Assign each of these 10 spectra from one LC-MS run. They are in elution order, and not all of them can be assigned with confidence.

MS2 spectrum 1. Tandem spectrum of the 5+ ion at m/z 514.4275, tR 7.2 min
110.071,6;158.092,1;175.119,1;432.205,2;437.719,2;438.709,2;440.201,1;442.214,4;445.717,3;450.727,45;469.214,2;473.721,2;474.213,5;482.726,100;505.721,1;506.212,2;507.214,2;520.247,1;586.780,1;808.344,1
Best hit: HGSSSGSSSHYGQHGSGSRQSSGHGR
Assignment confidence: toss-up
Precursor neutral mass: 2567.101 Da
Fragment assignments:
175.119  y1
586.780  y12²⁺
158.092  y1-NH3
110.071  imm H

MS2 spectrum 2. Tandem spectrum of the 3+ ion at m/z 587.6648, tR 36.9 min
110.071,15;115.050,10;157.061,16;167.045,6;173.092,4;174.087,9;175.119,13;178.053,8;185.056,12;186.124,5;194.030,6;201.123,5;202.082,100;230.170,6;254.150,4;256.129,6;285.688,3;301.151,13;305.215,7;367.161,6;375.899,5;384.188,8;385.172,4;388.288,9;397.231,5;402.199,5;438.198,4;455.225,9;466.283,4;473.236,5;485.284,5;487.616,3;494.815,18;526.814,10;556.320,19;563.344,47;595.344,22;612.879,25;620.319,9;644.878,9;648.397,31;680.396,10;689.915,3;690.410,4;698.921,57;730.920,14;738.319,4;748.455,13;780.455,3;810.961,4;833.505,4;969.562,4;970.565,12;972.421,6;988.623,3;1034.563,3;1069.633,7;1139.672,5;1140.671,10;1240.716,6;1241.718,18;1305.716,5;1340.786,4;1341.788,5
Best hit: SNVTAVHK[+304.2071]ANIM[+15.9949]R
Assignment confidence: near certain
Elemental formula: C68[13C]7H130N22[15N]2O22S; Calculated mass: 1759.9688 Da; Mass error: +2.2 ppm; Protein's organism: Mus musculus; Precursor neutral mass: 1759.973 Da; Stretches of unproven order: S1-N2, A9-M12
Fragment assignments:
175.119  y1
620.319  y5
526.814  y6²⁺
595.344  y7²⁺
644.878  y8²⁺
680.396  y9²⁺
730.920  y10²⁺
487.616  y10³⁺
780.455  y11²⁺
202.082  b2
301.151  b3
402.199  b4
473.236  b5
485.284  y4-CH4SO
556.320  y5-CH4SO
988.623  y6-CH4SO
494.815  y6-CH4SO²⁺
563.344  y7-CH4SO²⁺
612.879  y8-CH4SO²⁺
648.397  y9-CH4SO²⁺
698.921  y10-CH4SO²⁺
748.455  y11-CH4SO²⁺
185.056  b2-NH3
384.188  b4-H2O
385.172  b4-NH3
455.225  b5-H2O
174.087  a2
110.071  imm H
305.215  whole tag

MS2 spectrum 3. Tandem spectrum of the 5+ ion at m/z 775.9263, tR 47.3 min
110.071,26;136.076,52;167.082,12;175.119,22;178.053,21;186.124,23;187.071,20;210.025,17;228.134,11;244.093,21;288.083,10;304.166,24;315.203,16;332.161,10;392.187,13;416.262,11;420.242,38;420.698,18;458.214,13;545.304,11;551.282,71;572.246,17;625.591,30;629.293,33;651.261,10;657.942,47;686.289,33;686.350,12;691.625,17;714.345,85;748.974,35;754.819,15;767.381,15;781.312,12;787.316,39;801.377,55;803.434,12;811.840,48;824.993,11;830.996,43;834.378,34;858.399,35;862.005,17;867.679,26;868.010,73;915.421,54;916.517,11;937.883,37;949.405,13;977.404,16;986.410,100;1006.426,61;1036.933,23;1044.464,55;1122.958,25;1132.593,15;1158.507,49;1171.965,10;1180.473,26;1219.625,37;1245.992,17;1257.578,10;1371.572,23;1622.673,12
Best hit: [+304.2071]-N[+0.9840]MYSGGENVQMNGDTPHDGGHGGGGHGDC[+57.0215]EELQR selected as M+1
Assignment confidence: very likely
Elemental formula: C148[13C]7H233N49[15N]2O60S3; Calculated mass: 3873.6087 Da; Protein's organism: Mus musculus; Precursor neutral mass: 3874.595 Da (M+1 peak); Stretches of unproven order: Q10-N12, G13-D14, H17-D18, C29-E30, L32-Q33
Fragment assignments:
175.119  y1
416.262  y3
545.304  y4
834.378  y6
949.405  y7
1006.426  y8
572.246  y9²⁺
1371.572  y13
686.289  y13²⁺
754.819  y14²⁺
1622.673  y16
811.840  y16²⁺
937.883  y18²⁺
625.591  y18³⁺
986.410  y19²⁺
657.942  y19³⁺
1036.933  y20²⁺
691.625  y20³⁺
1122.958  y22²⁺
748.974  y22³⁺
420.242  b1
551.282  b2
714.345  b3
801.377  b4
858.399  b5
915.421  b6
1044.464  b7
1158.507  b8
1257.578  b9
977.404  y19-H2O²⁺
686.350  a3
187.071  internal GE
228.134  internal VQ
244.093  internal EN
110.071  imm H
136.076  imm Y

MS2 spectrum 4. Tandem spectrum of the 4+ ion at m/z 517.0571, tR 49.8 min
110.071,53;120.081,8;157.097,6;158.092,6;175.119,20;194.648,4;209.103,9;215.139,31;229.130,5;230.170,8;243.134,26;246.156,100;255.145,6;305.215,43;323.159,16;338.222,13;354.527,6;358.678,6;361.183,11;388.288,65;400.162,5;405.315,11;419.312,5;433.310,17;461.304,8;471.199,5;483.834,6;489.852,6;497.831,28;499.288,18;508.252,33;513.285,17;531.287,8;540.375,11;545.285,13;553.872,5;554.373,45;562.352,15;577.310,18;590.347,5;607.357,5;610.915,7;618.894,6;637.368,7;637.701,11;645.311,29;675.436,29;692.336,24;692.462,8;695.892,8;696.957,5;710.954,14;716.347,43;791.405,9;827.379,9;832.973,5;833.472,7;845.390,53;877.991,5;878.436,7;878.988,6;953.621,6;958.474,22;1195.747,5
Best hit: IEK[+304.2071]K[+304.2071]IEAHFDAR
Assignment confidence: near certain
Elemental formula: C81[13C]14H155N21[15N]4O25; Calculated mass: 2064.1977 Da; Mass error: +0.8 ppm; Protein's organism: Mus musculus; Precursor neutral mass: 2064.199 Da; Stretches of unproven order: I1-E2
Fragment assignments:
175.119  y1
246.156  y2
361.183  y3
508.252  y4
645.311  y5
323.159  y5²⁺
716.347  y6
358.678  y6²⁺
845.390  y7
958.474  y8
695.892  y9²⁺
243.134  b2
675.436  b3
338.222  b3²⁺
554.373  b4²⁺
610.915  b5²⁺
710.954  b7²⁺
607.357  b10³⁺
158.092  y1-NH3
229.130  y2-NH3
827.379  y7-H2O
215.139  a2
209.103  internal AH
400.162  internal HFD
471.199  internal AHFD
562.352  internal EK[+304.2071]
110.071  imm H
120.081  imm F
305.215  whole tag

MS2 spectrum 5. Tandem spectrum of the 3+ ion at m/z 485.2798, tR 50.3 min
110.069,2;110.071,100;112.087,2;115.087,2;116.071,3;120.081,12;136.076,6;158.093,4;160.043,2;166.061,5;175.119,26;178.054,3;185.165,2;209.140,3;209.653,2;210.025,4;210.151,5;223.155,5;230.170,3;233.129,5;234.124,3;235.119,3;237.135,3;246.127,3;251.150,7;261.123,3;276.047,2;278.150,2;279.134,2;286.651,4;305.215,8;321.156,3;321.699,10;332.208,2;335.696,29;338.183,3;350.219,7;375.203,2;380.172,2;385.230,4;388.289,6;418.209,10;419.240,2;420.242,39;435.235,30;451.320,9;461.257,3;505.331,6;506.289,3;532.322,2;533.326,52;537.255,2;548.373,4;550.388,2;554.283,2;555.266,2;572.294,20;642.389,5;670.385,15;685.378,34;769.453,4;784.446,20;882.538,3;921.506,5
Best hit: [+304.2071]-DIHVLHPYR
Assignment confidence: near certain
Elemental formula: C61[13C]7H105N17[15N]2O16; Calculated mass: 1452.8162 Da; Mass error: +0.9 ppm; Protein's organism: Mus musculus; Precursor neutral mass: 1452.818 Da; Termini: one end was not made by the enzyme; Stretches of unproven order: none
Fragment assignments:
175.119  y1
338.183  y2
435.235  y3
572.294  y4
286.651  y4²⁺
685.378  y5
784.446  y6
921.506  y7
461.257  y7²⁺
420.242  b1
533.326  b2
670.385  b3
335.696  b3²⁺
769.453  b4
385.230  b4²⁺
882.538  b5
158.093  y1-NH3
321.156  y2-NH3
418.209  y3-NH3
554.283  y4-H2O
555.266  y4-NH3
505.331  a2
642.389  a3
209.140  internal HV-CO
223.155  internal IH-CO
233.129  internal PY-CO
235.119  internal HP
237.135  internal HV
251.150  internal IH
261.123  internal PY
350.219  internal IHV
110.071  imm H
112.087  imm R-NH3
136.076  imm Y
305.215  whole tag

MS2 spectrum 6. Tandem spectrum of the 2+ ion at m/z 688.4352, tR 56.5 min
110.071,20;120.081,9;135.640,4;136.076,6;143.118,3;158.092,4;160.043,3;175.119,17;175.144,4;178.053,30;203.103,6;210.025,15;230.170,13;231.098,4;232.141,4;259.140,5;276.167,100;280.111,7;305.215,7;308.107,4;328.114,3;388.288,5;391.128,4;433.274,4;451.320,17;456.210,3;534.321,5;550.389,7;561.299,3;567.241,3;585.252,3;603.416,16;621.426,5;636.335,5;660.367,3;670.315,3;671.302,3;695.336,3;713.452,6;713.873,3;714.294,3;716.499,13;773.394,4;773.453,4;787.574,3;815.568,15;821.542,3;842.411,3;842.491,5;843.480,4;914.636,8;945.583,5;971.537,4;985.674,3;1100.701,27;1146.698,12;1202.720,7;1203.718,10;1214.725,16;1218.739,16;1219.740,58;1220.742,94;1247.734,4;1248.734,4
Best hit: GIK[+304.2071]LVVADTR
Assignment confidence: near certain
Elemental formula: C55[13C]7H111N15[15N]2O17; Calculated mass: 1374.8519 Da; Mass error: +2.8 ppm; Precursor neutral mass: 1374.856 Da; Stretches of unproven order: G1-K3
Fragment assignments:
175.119  y1
276.167  y2
561.299  y5
660.367  y6
773.453  y7
603.416  b3
716.499  b4
815.568  b5
914.636  b6
985.674  b7
1100.701  b8
158.092  y1-NH3
259.140  y2-NH3
143.118  a2
787.574  a5
305.215  whole tag

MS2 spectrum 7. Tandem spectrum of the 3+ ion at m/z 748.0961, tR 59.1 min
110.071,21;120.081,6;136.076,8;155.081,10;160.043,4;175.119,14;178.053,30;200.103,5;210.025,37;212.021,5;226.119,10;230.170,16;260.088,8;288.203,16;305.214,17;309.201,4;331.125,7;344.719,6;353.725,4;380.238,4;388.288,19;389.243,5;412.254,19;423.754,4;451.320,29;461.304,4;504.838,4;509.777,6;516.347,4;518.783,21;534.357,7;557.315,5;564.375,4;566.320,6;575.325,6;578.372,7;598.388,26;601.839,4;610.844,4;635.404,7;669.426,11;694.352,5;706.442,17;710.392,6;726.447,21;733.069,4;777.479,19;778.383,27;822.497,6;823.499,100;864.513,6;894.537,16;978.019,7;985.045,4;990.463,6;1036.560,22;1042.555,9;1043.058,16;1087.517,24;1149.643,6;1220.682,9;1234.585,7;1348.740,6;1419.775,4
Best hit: K[+304.2071]TTAASGDLAQAPGAFK[+304.2071]
Assignment confidence: near certain
Elemental formula: C87[13C]14H166N22[15N]4O30; Calculated mass: 2241.2614 Da; Mass error: +2.2 ppm; Protein's organism: Mus musculus; Precursor neutral mass: 2241.266 Da; Stretches of unproven order: K1-T2, G7-D8
Fragment assignments:
451.320  y1
598.388  y2
669.426  y3
726.447  y4
823.499  y5
412.254  y5²⁺
894.537  y6
534.357  b2
635.404  b3
706.442  b4
353.725  b4²⁺
777.479  b5
389.243  b5²⁺
864.513  b6
1036.560  b8
518.783  b8²⁺
1149.643  b9
575.325  b9²⁺
1220.682  b10
610.844  b10²⁺
1348.740  b11
1419.775  b12
710.392  b12²⁺
516.347  b2-H2O
309.201  b3-H2O²⁺
344.719  b4-H2O²⁺
380.238  b5-H2O²⁺
423.754  b6-H2O²⁺
509.777  b8-H2O²⁺
566.320  b9-H2O²⁺
601.839  b10-H2O²⁺
155.081  internal PG
200.103  internal AQ
226.119  internal APG
260.088  internal SGD
331.125  internal ASGD
120.081  imm F
305.214  whole tag

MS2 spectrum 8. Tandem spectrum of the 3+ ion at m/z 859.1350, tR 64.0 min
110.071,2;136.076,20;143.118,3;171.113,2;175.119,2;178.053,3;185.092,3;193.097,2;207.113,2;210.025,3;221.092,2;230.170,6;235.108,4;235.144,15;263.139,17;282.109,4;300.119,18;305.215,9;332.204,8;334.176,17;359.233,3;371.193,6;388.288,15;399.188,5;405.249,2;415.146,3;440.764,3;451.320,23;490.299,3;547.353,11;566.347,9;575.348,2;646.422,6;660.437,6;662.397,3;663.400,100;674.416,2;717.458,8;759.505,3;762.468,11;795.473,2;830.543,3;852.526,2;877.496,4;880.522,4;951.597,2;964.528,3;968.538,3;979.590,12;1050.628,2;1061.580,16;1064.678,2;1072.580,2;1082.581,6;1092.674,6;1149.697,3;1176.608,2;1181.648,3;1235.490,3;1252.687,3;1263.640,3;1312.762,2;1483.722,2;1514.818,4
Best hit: VYAVNK[+304.2071]IGYSDPSDVPDK[+304.2071]
Assignment confidence: near certain
Elemental formula: C104[13C]14H185N23[15N]4O36; Calculated mass: 2574.3827 Da; Mass error: +0.2 ppm; Protein's organism: Mus musculus; Precursor neutral mass: 2574.383 Da; Stretches of unproven order: V1-Y2, V4-K6
Fragment assignments:
451.320  y1
566.347  y2
663.400  y3
332.204  y3²⁺
762.468  y4
877.496  y5
964.528  y6
1061.580  y7
1176.608  y8
1263.640  y9
1483.722  y11
263.139  b2
334.176  b3
979.590  b6
490.299  b6²⁺
1092.674  b7
1149.697  b8
575.348  b8²⁺
1312.762  b9
1514.818  b11
235.144  a2
951.597  a6
1064.678  a7
143.118  internal AV-CO
171.113  internal AV
185.092  internal PS
193.097  internal GY-CO
207.113  internal YA-CO
221.092  internal GY
235.108  internal YA
282.109  internal SDP-H2O
300.119  internal SDP
399.188  internal PSDV
415.146  internal DPSD
547.353  internal NK[+304.2071]
646.422  internal VNK[+304.2071]
660.437  internal NK[+304.2071]I
717.458  internal AVNK[+304.2071]
759.505  internal VNK[+304.2071]I
136.076  imm Y
305.215  whole tag

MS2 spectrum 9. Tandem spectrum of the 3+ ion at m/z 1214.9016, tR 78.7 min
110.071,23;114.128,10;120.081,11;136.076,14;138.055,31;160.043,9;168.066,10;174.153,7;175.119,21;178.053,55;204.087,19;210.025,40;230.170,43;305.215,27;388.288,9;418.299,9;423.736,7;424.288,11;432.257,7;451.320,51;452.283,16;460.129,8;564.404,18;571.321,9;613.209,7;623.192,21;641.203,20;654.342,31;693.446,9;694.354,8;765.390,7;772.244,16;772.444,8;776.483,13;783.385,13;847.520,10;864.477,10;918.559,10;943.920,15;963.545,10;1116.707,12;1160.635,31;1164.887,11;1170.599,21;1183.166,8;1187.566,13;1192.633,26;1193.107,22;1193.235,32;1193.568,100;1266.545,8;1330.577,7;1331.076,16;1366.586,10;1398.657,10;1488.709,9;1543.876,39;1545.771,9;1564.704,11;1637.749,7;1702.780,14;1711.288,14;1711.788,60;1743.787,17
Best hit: [+304.2071]-FSDEGGYTC[+57.0215]FFRDHSYQEEAAM[+15.9949]ELK[+304.2071] selected as M+1
Assignment confidence: very likely
Also possible: [+304.2071]-FSDEGGYTC[+57.0215]FFRDHSYQ[+0.9840]EEAAM[+15.9949]ELK[+304.2071] (long shot)
Deamidation and a 13C precursor both add about 1 Da.
Elemental formula: C148[13C]14H235N35[15N]4O52S2; Calculated mass: 3640.6736 Da; Protein's organism: Mus musculus; Precursor neutral mass: 3641.683 Da (M+1 peak); Stretches of unproven order: S2-D3, G5-D13, H14-E19, A20-M22
Fragment assignments, taking the likeliest candidate:
451.320  y1
564.404  y2
693.446  y3
452.283  b1
654.342  b3
783.385  b4
943.920  b13²⁺
1330.577  b19²⁺
776.483  y4-CH4SO
847.520  y5-CH4SO
918.559  y6-CH4SO
424.288  a1
1193.235  p-CH4SO³⁺
110.071  imm H
120.081  imm F
136.076  imm Y
305.215  whole tag
1193.568  p-CH4SO³⁺+i
1331.076  b19²⁺+i

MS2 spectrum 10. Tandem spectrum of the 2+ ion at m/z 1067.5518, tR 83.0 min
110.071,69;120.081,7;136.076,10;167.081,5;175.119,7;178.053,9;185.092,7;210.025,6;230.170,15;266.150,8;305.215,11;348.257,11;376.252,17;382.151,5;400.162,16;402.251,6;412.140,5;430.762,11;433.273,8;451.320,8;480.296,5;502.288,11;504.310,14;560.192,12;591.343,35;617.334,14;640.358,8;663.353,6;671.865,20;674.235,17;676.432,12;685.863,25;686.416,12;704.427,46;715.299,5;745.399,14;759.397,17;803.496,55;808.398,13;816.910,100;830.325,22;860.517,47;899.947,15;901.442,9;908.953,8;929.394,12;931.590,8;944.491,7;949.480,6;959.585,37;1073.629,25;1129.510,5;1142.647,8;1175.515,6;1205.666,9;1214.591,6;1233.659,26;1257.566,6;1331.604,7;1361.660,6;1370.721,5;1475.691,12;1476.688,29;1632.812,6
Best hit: [+304.2071]-AGASIVGVNC[+57.0215]HFDPSVSL
Assignment confidence: near certain
Elemental formula: C87[13C]7H149N23[15N]2O29S; Calculated mass: 2133.0849 Da; Mass error: +1.9 ppm; Protein's organism: Mus musculus; Precursor neutral mass: 2133.089 Da; Termini: one end was not made by the enzyme; Stretches of unproven order: P14-S15, V16-L18
Fragment assignments:
502.288  y5
901.442  y8
1175.515  y10
1331.604  y12
376.252  b1
433.273  b2
504.310  b3
591.343  b4
704.427  b5
803.496  b6
860.517  b7
959.585  b8
1073.629  b9
1233.659  b10
1370.721  b11
685.863  b11²⁺
759.397  b12²⁺
1632.812  b13
816.910  b13²⁺
908.953  b15²⁺
1257.566  y11-NH3
686.416  b5-H2O
808.398  b13-NH3²⁺
899.947  b15-H2O²⁺
949.480  b16-H2O²⁺
348.257  a1
676.432  a5
931.590  a8
1205.666  a10
167.081  internal PS-H2O
185.092  internal PS
400.162  internal HFD
412.140  internal NC[+57.0215]H
560.192  internal C[+57.0215]HFD
110.071  imm H
120.081  imm F
305.215  whole tag

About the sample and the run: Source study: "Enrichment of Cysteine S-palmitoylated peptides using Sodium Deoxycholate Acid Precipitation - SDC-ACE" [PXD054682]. Species listed for the study: Acyrthosiphon pisum and Mus musculus. Sample details: material: tissue membrane protein fraction (pooled TMT mix of six tissues); tmt channels: kidney, heart, brain, liver, brown adipose tissue, white adipose tissue (2 replicates each), tissue mixture; extract: SDC-ACE enriched de-palmitoylated peptides; method: TMTpro labelling, high pH RP fractionation, Orbitrap Exploris 480, HCD; fraction: high pH fraction 05. The peptides result from digestion with trypsin. The fragments were produced by HCD.